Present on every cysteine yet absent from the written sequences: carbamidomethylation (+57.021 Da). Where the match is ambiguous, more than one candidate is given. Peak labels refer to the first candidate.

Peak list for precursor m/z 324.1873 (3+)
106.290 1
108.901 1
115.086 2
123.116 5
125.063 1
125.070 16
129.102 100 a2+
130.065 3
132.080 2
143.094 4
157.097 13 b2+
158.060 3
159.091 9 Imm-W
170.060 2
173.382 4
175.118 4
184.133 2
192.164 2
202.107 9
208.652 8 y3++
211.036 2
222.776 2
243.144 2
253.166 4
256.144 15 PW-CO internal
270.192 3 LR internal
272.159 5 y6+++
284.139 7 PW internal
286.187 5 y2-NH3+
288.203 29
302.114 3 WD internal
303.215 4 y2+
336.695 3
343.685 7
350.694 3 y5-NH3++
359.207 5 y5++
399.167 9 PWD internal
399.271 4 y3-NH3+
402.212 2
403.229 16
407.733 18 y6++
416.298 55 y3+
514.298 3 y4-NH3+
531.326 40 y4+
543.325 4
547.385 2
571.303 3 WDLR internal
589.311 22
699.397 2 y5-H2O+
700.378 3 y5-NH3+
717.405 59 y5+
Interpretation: GVPWDLRK [99%]
Modified residues: none
Molecular formula: C45H71N13O11
Share of listed intensity explained: 71%
Bonds covered: 5 of 7
Organism: Ferrimicrobium acidiphilum
Measured neutral mass: 969.540 Da
Order taken from the database: G1-V2, R7-K8

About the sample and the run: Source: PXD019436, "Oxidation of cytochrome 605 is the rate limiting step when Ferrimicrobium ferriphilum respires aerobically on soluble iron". Sample species: Ferrimicrobium acidiphilum DSM 19497. Sample conditions: strain: DSM 19497; material: cells. Enzyme: trypsin. How were the spectra acquired? On Orbitrap Fusion, using HCD.